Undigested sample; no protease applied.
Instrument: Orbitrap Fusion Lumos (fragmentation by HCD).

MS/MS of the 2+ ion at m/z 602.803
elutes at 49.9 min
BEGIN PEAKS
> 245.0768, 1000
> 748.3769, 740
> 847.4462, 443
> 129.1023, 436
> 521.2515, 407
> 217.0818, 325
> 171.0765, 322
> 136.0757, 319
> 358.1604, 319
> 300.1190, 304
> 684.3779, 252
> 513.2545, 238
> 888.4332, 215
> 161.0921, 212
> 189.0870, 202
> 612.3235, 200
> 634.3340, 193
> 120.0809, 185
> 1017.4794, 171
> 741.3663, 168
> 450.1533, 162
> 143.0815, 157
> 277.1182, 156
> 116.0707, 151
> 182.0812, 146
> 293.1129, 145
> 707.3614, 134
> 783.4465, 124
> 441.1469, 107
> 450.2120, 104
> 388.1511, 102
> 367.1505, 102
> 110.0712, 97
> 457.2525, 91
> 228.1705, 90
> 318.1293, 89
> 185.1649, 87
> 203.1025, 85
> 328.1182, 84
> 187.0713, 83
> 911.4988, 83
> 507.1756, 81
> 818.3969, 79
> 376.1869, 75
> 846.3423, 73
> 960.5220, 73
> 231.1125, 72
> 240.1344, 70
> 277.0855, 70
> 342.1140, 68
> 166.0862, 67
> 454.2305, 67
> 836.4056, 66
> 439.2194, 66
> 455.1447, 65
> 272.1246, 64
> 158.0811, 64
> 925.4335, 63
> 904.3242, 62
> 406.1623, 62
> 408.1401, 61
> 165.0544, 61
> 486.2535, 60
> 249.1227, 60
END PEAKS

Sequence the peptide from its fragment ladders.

The uncharged mass of the precursor at m/z 602.803 (2+) is 1203.591 Da.

Reading the y ions from the C-terminus, with water plus a proton (19.018) as the start:
y ion 450.2120: +431.1942 = an open gap
y ion 521.2515: +71.0395 = A
y ion 634.3340: +113.0825 = L/I
y ion 748.3769: +114.0429 = N
y ion 847.4462: +99.0693 = V
y ion 960.5220: +113.0758 = L/I
From the final y ion to the whole peptide (MH+): 244.08 = possibly D + E, or M(+15.99) + P (order not shown)

Starting from a proton (1.007), the b series reads from the N-terminus:
b2 245.0768: +244.0695 = possibly D + E, or M(+15.99) + P (order not shown)
b3 358.1604: +113.0836 = L/I
b ion 911.4988: +553.3384 = an open gap
Whole peptide (MH+, less water) minus the last b ion: 275.09 = possibly M(+15.99) + Q (order not shown)

From b 911.4988, y 450.2120 and the neutral mass: 156.10 = R

That gives {244.0695}LVNLAR{275.09}; these steps do not settle the rest. Read L as L or I.

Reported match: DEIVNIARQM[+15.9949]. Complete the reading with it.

Gap 244.0695 -> DE (244.070)
Gap 275.09 -> QM[+15.9949] (275.094)
Total: 1203.592 Da calculated, 1203.591 Da from the precursor.

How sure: 0.99
Identified fragments:
217.0818	a(2)
245.0768	b(2)
277.0855	y(2)-NH3
358.1604	b(3)
439.2194	b(4)-H2O
450.2120	y(3)
457.2525	y(4)-CH4SO
521.2515	y(4)
634.3340	y(5)
684.3779	y(6)-CH4SO
748.3769	y(6)
783.4465	y(7)-CH4SO
847.4462	y(7)
911.4988	b(8)
960.5220	y(8)